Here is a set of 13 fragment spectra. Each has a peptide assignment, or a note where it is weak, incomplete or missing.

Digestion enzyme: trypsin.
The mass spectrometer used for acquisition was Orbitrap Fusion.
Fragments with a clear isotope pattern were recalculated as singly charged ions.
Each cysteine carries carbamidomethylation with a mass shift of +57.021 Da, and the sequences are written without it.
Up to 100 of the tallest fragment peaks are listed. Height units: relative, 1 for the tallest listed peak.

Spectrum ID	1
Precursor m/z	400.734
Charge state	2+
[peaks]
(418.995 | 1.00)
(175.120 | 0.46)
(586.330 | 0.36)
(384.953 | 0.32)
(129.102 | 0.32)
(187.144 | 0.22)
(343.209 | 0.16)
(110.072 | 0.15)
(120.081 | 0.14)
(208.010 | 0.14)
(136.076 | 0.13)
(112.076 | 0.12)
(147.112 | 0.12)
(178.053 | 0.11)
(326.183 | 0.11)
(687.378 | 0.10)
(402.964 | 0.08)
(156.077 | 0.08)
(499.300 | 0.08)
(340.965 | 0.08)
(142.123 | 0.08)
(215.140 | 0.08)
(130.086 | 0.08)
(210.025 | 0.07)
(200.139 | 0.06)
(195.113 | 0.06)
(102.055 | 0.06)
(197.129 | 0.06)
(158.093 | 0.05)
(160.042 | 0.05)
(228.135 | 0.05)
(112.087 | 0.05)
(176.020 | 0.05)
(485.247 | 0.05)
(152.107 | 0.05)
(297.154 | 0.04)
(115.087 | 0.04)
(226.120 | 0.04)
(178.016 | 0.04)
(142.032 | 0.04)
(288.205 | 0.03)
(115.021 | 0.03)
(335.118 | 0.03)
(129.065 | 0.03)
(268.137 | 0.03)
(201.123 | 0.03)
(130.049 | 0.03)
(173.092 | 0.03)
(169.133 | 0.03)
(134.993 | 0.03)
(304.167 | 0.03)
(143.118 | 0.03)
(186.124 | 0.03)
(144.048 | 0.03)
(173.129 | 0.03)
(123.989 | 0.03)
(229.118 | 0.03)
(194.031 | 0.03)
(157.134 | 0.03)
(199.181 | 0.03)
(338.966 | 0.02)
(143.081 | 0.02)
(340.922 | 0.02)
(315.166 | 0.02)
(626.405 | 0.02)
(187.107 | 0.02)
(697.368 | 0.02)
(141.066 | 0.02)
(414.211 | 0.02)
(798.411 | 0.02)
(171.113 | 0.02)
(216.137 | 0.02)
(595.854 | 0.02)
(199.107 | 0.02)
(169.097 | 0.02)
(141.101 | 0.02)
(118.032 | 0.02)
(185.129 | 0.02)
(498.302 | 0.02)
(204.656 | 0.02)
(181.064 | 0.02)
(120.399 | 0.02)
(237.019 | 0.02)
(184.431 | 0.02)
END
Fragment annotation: y1 +R (175.12); y2 +I (288.21); y4 +PN (499.30); y5 +S (586.33); y6 +T (687.38); b2 +IT (215.14); y1-NH3 (158.09); b2-H2O (197.13); a2 (187.14); imm R-NH3 (112.09)
Ranked matches: {"ITSPNIR": 0.75}

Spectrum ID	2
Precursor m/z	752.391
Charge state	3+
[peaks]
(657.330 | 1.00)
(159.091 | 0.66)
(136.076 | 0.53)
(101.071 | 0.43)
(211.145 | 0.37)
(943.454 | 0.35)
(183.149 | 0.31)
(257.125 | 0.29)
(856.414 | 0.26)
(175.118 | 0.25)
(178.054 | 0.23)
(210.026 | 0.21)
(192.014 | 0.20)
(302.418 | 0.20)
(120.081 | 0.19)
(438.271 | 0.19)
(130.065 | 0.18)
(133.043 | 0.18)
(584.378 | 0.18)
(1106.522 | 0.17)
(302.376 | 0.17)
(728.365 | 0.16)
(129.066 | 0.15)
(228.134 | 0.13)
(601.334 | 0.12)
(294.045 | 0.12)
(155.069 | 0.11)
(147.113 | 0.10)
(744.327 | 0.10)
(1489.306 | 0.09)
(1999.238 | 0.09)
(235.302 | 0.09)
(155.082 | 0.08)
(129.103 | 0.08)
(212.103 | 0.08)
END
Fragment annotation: y1 +R (175.12); y6 (657.33); y7 +A (728.37); y8 +Q (856.41); y9 +S (943.45); y10 +Y (1106.52); b2 +GA (129.07); b3 +Q (257.13); a2 (101.07); int(PL-CO) (183.15); int(PL) (211.15); int(LN) (228.13); int(PLLN) (438.27); int(PLLNY) (601.33); imm Y (136.08); imm W (159.09)
Ranked matches: {"GAQWGLVPLLNYSQAPQAGER": 0.90}
Calculated monoisotopic mass: 2254.1495 Da
Stretches of unproven order: G1-A2, W4-N11, P16-E20

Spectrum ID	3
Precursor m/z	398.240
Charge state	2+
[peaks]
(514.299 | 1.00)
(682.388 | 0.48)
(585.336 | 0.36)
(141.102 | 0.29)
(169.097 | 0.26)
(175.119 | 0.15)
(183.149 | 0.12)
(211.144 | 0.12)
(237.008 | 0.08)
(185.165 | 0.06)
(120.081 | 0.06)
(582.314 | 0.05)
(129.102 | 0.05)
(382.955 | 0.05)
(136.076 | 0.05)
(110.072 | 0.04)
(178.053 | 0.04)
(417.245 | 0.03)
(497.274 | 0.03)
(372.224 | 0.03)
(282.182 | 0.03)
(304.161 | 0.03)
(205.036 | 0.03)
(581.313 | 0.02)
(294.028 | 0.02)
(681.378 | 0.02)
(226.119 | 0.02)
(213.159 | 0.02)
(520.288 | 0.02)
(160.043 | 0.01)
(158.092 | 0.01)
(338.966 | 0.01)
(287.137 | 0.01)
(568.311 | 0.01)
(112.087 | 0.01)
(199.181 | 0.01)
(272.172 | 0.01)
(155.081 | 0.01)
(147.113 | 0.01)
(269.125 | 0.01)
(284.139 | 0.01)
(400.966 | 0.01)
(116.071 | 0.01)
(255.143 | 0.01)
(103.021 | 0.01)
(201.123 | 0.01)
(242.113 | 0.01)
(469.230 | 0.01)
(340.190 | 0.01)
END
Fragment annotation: y1 +R (175.12); y3 +EL (417.25); y4 +P (514.30); y5 +A (585.34); b2 +PL (211.14); b3 +A (282.18); y1-NH3 (158.09); y4-NH3 (497.27); y5-NH3 (568.31); a2 (183.15); int(AP-CO) (141.10); int(AP) (169.10); int(PEL) (340.19); imm R-NH3 (112.09)
Ranked matches: {"PLAPELR": 0.35, "LPAPQAAK": 0.25}

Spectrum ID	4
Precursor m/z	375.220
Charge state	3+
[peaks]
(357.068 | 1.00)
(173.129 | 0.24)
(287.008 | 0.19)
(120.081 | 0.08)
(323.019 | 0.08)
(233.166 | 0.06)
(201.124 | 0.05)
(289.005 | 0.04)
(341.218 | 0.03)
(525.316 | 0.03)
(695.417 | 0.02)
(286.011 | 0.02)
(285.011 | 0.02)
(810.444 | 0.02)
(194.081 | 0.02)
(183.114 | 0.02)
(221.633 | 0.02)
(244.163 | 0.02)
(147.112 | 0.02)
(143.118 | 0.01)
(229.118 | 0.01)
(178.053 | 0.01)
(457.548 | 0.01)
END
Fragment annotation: y1 +K (147.11); y5 (525.32); y7 +GL (695.42); y8 +D (810.44); b2 +SL (201.12); b2-H2O (183.11); a2 (173.13)
Ranked matches: {"SLLDGLGHLAK": 0.90}
Calculated monoisotopic mass: 1122.6397 Da
Stretches of unproven order: S1-L2, G5-L6, G7-A10

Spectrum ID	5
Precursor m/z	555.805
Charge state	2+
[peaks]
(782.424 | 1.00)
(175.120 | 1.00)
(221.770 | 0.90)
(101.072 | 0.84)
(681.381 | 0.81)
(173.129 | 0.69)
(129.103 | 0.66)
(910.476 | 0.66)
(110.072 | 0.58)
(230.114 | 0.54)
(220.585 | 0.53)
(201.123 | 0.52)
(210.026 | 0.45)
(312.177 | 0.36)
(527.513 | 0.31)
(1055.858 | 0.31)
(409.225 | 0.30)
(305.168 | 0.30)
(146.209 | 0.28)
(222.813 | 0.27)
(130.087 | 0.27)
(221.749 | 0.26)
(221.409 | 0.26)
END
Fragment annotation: y1 +R (175.12); y2 +H (312.18); y6 (681.38); y7 +T (782.42); y8 +Q (910.48); b2 +VT (201.12); a2 (173.13); int(TQ) (230.11); imm Q (101.07); imm H (110.07)
Ranked matches: {"VTQTANALHR": 0.90}
Calculated monoisotopic mass: 1109.5942 Da
Stretches of unproven order: V1-T2, A5-L8

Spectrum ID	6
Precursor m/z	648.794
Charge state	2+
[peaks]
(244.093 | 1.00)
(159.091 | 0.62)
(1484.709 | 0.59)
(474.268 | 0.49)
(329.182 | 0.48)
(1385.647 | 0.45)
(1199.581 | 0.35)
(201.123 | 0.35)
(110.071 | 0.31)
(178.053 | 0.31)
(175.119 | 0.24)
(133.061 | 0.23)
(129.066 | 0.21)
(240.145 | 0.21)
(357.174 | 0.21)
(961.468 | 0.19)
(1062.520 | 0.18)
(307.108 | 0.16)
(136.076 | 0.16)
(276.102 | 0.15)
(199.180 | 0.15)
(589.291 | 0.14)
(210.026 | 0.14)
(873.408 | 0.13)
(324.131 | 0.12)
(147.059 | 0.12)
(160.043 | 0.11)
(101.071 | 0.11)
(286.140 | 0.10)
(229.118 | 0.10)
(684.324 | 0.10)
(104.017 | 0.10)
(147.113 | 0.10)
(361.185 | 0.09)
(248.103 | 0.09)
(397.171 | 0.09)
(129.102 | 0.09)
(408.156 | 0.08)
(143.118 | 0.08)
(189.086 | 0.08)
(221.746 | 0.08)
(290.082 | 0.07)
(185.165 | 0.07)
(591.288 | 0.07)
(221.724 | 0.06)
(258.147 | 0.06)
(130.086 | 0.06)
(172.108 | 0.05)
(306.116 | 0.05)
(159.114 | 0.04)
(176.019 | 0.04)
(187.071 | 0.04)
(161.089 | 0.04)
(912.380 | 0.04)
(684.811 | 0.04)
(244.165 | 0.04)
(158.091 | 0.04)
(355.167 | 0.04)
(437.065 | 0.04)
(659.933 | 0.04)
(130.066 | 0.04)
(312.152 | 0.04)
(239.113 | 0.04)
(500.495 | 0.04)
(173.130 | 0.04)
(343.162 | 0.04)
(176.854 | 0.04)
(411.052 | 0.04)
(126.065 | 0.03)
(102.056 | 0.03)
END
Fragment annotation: no ion series assigned
Ranked matches: unidentified

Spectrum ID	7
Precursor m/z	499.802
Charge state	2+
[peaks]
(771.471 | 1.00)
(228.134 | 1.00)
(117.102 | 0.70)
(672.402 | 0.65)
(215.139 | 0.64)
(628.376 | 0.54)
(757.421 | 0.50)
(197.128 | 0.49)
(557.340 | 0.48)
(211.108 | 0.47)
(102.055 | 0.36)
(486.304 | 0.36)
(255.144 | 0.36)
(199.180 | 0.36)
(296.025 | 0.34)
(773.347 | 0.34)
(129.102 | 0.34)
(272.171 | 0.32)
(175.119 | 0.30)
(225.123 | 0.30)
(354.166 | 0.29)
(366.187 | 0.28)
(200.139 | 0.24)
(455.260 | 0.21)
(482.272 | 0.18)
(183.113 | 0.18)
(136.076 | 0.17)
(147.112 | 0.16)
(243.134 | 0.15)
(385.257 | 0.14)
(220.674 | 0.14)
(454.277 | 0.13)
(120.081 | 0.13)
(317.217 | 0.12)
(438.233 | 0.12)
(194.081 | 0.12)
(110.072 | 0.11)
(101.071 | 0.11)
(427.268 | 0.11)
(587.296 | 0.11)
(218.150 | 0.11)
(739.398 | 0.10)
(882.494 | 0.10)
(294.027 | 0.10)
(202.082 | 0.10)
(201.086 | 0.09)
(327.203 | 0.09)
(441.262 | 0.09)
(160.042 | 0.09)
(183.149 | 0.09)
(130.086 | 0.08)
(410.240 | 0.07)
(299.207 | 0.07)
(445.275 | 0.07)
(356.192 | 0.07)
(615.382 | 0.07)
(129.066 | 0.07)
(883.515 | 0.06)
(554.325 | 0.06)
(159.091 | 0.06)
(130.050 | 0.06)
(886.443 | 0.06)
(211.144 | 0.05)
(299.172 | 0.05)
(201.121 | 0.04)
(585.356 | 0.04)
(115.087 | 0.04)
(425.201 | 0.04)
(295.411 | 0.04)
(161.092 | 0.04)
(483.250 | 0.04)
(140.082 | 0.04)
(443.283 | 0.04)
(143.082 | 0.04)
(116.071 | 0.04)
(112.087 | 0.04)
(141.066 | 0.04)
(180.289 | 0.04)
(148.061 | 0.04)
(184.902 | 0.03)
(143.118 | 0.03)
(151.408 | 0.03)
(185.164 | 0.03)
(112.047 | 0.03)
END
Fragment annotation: y1 +K (147.11); y2 +A (218.15); y3 +V (317.22); y4 +Q (445.28); y6 +GL (615.38); y7 +G (672.40); y8 +V (771.47); b2 +VQ (228.13); b3 +V (327.20); b6 +GGL (554.33); y1-H2O (129.10); y1-NH3 (130.09); y2-NH3 (201.12); y4-H2O (427.27); y9-NH3 (882.49); b2-NH3 (211.11); a2 (200.14); a3 (299.21); int(GLQ) (299.17); int(GGLQ) (356.19); imm Q (101.07)
Ranked matches: {"VQVGGLQVAK": 0.95}
Calculated monoisotopic mass: 997.5920 Da
Stretches of unproven order: V1-Q2, G5-L6

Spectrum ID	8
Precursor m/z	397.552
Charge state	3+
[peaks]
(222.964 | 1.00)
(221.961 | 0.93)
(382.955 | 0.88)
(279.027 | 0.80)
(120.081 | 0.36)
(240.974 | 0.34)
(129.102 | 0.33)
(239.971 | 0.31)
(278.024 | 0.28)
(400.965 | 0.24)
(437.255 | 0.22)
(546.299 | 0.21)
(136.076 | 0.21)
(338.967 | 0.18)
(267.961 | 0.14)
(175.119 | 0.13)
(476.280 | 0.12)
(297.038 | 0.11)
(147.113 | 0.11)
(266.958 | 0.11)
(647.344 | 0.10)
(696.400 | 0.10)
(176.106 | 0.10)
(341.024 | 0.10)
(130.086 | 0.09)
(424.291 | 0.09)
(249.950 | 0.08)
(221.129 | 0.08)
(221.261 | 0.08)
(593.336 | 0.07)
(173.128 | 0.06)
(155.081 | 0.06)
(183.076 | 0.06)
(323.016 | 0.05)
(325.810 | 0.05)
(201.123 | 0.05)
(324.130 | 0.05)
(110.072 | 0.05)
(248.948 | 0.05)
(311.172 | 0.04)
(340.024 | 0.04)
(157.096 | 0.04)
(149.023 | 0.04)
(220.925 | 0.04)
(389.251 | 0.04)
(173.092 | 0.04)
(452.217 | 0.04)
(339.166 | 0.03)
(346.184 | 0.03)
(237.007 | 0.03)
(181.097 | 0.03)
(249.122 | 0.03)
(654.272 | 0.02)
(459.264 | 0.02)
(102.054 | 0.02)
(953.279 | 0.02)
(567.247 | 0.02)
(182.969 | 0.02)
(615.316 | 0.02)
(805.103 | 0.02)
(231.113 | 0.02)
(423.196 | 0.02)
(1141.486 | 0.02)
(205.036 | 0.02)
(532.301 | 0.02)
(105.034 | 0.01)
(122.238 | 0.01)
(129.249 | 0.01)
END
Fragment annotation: no ion series assigned
Ranked matches: unidentified

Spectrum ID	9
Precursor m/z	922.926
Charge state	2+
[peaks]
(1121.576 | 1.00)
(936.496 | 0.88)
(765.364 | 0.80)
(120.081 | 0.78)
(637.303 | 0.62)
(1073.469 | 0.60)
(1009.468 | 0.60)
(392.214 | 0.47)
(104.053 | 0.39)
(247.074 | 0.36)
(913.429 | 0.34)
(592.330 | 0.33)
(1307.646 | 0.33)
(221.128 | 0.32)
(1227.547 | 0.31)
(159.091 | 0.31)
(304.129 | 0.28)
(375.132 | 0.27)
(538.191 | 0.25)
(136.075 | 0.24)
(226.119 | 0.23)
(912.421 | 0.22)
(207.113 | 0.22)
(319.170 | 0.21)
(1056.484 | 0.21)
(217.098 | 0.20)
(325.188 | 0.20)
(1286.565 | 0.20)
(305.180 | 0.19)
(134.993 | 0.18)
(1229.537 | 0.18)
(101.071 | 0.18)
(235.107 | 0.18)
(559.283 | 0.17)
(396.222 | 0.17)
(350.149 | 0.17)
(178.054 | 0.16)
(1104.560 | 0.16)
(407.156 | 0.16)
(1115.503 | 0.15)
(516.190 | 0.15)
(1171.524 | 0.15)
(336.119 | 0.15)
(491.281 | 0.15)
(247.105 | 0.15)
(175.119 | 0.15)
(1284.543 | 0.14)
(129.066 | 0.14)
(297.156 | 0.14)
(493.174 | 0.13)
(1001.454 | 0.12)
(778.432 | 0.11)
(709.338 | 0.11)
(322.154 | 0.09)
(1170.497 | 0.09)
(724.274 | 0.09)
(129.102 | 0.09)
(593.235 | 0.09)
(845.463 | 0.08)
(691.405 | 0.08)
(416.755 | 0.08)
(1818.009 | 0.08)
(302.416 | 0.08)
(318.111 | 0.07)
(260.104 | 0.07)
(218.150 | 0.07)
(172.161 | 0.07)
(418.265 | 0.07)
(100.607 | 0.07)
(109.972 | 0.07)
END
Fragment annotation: no ion series assigned
Ranked matches: no confident match

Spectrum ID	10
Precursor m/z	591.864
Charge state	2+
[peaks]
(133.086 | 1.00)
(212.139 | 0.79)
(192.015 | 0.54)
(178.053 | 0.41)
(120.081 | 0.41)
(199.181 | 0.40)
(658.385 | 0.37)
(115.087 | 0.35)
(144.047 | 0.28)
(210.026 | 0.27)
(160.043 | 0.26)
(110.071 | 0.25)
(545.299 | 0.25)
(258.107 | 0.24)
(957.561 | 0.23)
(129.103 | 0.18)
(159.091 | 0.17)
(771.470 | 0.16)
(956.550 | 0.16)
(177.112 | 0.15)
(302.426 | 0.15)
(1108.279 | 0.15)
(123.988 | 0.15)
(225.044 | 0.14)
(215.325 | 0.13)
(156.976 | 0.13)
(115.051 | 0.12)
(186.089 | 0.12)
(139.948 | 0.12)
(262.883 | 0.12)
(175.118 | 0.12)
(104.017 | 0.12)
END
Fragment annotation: y1 +R (175.12); y5 (545.30); y6 +L (658.39); y7 +I (771.47); y9 +NA (956.55); a2 (199.18)
Ranked matches: {"LINAILGEAIR": 0.90}
Calculated monoisotopic mass: 1181.7132 Da
Stretches of unproven order: N3-A4, G7-I10

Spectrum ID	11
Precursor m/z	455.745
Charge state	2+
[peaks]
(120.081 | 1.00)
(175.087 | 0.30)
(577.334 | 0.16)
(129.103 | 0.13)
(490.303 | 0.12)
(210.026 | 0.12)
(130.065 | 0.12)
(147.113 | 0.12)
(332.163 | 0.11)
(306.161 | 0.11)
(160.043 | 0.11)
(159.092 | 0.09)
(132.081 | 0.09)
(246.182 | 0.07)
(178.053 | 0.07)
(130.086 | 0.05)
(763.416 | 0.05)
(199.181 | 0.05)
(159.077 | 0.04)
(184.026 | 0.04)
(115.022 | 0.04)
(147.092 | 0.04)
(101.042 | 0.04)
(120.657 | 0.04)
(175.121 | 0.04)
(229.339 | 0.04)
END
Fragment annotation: y1 +K (147.11); y2 +V (246.18); y4 +PF (490.30); y5 +S (577.33); y6 +W (763.42); y1-H2O (129.10); y1-NH3 (130.09); a2 (306.16); int(SPF) (332.16); imm F (120.08); imm W (159.09)
Ranked matches: {"FWSPFVK": 0.95}
Calculated monoisotopic mass: 909.4749 Da
Stretches of unproven order: P4-F5

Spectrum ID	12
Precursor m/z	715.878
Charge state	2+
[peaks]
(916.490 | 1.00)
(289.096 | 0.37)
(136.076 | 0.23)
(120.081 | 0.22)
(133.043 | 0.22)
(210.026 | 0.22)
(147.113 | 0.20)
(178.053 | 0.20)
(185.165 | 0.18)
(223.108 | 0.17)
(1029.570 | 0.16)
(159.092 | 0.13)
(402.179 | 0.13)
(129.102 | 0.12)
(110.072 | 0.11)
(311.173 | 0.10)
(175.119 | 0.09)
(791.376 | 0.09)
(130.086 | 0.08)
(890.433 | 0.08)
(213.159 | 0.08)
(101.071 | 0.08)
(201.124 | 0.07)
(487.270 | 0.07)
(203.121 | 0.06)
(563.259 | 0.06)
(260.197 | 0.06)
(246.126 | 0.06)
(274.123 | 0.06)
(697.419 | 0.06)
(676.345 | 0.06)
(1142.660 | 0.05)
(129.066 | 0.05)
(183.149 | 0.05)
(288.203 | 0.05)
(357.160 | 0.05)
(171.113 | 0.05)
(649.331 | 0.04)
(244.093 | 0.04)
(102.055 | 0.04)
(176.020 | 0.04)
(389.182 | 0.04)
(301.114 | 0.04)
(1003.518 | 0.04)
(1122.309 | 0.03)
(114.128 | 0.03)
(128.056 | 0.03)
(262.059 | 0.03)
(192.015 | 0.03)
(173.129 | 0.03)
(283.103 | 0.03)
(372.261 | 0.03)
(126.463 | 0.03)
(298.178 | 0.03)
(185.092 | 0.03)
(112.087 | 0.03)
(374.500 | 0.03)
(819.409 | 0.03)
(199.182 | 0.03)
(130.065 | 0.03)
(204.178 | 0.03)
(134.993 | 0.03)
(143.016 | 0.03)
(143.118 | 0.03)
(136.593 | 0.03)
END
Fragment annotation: no ion series assigned
Ranked matches: no reliable match

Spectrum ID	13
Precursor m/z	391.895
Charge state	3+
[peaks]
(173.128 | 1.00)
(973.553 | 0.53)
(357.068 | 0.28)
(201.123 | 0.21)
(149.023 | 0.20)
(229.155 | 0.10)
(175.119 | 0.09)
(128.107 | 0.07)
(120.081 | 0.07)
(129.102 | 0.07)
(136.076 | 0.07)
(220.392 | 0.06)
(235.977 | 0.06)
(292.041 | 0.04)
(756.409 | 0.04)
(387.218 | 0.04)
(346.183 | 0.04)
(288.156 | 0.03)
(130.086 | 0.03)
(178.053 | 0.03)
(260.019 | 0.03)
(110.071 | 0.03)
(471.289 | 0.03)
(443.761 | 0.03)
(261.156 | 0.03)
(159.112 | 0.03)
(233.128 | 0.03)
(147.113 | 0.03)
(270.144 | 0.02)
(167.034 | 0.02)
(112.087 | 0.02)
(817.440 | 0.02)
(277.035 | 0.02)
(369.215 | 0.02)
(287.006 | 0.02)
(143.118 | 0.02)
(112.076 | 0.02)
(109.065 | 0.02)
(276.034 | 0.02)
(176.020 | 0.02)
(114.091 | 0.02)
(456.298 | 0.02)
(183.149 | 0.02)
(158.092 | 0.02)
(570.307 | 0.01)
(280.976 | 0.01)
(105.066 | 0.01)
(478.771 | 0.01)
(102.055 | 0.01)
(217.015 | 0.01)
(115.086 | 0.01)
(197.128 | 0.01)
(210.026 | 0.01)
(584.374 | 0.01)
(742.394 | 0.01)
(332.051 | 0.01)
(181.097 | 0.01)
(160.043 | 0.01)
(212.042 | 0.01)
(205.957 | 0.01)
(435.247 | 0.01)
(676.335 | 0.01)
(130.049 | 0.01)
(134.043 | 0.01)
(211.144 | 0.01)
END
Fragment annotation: y1 +R (175.12); y6 2+ (387.22); y7 2+ +L (443.76); y8 +S (973.55); b2 +TV (201.12); b3 +S (288.16); y1-NH3 (158.09); y6-NH3 (756.41); y7-NH3 2+ (435.25); y8-NH3 2+ (478.77); b3-H2O (270.14); a2 (173.13); imm E (102.06); imm R-NH3 (112.09)
Ranked matches: {"TVSLNEAKRR": 0.60}